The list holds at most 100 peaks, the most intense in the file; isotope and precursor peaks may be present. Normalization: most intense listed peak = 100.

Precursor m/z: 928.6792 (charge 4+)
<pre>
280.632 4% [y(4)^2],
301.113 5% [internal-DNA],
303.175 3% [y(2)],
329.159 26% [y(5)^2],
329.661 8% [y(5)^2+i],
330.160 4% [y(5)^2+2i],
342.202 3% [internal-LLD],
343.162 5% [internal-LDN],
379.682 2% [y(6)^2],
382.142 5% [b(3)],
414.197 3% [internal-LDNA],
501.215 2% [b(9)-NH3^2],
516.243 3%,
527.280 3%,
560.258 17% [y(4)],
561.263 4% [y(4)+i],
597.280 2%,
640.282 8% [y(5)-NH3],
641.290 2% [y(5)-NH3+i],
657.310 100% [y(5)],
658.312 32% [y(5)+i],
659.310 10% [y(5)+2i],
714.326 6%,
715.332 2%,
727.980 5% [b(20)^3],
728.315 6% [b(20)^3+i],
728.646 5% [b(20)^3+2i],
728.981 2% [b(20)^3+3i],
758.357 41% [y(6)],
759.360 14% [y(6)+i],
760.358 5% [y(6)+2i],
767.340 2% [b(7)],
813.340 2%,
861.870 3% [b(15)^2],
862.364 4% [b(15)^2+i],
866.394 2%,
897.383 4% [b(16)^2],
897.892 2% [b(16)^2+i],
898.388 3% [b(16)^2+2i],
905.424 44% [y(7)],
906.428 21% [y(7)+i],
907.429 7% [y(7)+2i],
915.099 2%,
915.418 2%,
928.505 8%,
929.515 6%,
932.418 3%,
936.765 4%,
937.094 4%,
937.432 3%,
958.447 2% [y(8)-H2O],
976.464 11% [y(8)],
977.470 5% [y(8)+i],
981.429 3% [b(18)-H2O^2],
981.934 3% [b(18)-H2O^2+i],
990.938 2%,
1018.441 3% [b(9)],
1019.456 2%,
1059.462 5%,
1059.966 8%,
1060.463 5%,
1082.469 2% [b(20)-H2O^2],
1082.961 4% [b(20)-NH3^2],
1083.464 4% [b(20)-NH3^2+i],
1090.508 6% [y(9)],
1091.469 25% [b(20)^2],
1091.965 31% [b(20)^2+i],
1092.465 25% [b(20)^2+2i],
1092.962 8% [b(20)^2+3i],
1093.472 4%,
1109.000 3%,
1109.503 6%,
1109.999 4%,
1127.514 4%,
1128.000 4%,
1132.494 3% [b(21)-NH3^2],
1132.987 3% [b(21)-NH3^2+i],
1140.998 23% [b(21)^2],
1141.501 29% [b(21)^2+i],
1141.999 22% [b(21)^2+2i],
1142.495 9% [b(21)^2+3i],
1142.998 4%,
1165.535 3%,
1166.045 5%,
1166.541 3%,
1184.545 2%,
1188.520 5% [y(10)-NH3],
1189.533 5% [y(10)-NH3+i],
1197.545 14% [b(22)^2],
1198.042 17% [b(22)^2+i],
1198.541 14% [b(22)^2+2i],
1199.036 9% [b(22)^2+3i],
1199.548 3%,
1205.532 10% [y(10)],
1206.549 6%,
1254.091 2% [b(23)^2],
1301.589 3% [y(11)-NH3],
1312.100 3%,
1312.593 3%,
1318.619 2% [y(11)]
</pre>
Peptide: M(+15.99)SFASNLNHYGM(+15.99)THVASVSDVLLDNAFTPPC(+57.02)QR (very high)
Theoretical neutral mass: 3710.6916 Da; Error: -1.0 ppm; Explained intensity: 84%; Cleavages seen: 16 of 32; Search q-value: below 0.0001; Stretches of unproven order: M1-F3, A4-L7, N8-H9, Y10-V15, S17-D20, P30-C31, Q32-R33

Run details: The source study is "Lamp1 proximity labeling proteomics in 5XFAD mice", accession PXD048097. The biological material was derived from Mus musculus. Digestion: trypsin. Acquired on Q Exactive with HCD.